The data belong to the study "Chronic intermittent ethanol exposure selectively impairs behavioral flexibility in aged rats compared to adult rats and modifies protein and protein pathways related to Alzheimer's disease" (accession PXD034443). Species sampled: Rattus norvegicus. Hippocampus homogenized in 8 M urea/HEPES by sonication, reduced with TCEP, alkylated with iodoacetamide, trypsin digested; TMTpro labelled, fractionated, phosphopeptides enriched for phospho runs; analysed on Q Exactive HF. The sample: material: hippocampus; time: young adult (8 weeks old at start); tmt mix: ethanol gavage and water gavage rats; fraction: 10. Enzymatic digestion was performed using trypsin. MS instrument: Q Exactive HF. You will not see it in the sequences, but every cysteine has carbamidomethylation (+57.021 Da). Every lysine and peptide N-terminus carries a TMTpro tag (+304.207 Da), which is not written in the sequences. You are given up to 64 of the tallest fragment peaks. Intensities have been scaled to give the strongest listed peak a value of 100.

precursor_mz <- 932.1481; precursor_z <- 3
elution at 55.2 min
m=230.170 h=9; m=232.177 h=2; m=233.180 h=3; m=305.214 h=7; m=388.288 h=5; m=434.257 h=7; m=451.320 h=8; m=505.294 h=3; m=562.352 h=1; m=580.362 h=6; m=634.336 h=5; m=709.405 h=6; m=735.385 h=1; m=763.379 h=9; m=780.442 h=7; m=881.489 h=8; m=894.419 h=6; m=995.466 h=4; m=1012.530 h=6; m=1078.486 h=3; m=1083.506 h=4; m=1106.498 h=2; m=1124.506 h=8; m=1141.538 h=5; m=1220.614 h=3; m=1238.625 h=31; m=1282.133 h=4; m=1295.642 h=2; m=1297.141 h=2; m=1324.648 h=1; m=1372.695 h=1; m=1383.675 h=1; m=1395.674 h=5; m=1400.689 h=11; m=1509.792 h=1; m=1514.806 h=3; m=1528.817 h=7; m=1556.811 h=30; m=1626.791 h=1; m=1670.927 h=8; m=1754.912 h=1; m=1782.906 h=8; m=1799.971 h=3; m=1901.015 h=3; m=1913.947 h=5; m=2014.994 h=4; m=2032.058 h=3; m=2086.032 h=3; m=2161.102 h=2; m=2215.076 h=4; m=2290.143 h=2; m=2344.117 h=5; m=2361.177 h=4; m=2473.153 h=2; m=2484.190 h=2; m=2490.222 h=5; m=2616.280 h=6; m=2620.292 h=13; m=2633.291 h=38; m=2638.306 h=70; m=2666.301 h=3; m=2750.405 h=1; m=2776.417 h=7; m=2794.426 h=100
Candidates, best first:
#1 EAEEMTEKPEMTAEEK (prob. 0.99)
Formula: C100[13C]21H199N21[15N]6O42S2
Precursor mass error: -0.3 ppm
Cleavages seen: 14 of 15
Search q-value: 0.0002
Measured neutral mass: 2793.422 Da
Fragment annotation: 305.214 is whole tag | 434.257 is b_1 | 451.320 is y_1 | 505.294 is b_2 | 562.352 is y_2-H2O | 580.362 is y_2 | 634.336 is b_3 | 709.405 is y_3 | 735.385 is a_4 | 763.379 is b_4 | 780.442 is y_4 | 881.489 is y_5 | 894.419 is b_5 | 995.466 is b_6 | 1012.530 is y_6 | 1106.498 is b_7-H2O | 1124.506 is b_7 | 1220.614 is y_8-H2O | 1238.625 is y_8 | 1528.817 is a_8 | 1556.811 is b_8 | 1670.927 is y_9 | 1754.912 is a_10 | 1782.906 is b_10 | 1799.971 is y_10 | 1901.015 is y_11 | 1913.947 is b_11 | 2014.994 is b_12 | 2032.058 is y_12 | 2086.032 is b_13 | 2161.102 is y_13 | 2215.076 is b_14 | 2290.143 is y_14 | 2344.117 is b_15 | 2361.177 is y_15 | 2794.426 is precursor